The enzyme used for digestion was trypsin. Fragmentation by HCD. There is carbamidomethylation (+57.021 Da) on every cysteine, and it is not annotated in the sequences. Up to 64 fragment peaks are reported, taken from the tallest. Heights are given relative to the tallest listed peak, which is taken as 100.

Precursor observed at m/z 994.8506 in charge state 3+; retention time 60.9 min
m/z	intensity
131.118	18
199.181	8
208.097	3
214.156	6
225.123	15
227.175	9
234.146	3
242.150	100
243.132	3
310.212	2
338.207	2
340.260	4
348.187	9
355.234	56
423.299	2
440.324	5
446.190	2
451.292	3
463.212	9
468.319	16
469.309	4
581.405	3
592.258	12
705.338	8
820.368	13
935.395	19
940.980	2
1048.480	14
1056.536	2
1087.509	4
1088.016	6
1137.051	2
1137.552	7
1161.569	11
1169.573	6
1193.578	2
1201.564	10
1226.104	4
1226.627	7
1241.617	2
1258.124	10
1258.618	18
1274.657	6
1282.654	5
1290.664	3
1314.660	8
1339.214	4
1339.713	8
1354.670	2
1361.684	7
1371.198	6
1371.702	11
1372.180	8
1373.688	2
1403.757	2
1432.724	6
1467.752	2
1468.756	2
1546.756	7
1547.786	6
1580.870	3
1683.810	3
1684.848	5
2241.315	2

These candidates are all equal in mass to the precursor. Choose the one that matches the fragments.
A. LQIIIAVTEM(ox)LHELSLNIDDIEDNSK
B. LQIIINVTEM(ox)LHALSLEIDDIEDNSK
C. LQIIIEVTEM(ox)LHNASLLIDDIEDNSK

C, which is LQIIIEVTEM(ox)LHNASLLIDDIEDNSK.

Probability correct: 0.99
Peaks accounted for:
199.181: int. II-CO
214.156: a_2
225.123: b_2-NH3
227.175: int. II
234.146: y_2
242.150: b_2
243.132: int. IE
338.207: b_3-NH3
340.260: int. III
348.187: y_3
355.234: b_3
440.324: a_4
446.190: y_4-NH3
451.292: b_4-NH3
463.212: y_4
468.319: b_4
581.405: b_5
592.258: y_5
705.338: y_6
820.368: y_7
935.395: y_8
1048.480: y_9
1087.509: y_19++
1088.016: y_19++ isotope
1137.051: y_20++
1161.569: y_10
1169.573: y_21-CH4SO++
1201.564: y_21++
1258.124: y_22++
1258.618: y_22++ isotope
1274.657: y_11
1282.654: y_23-CH4SO++
1314.660: y_23++
1361.684: y_12
1371.198: y_24++
1371.702: y_24++ isotope
1432.724: y_13
1546.756: y_14
1683.810: y_15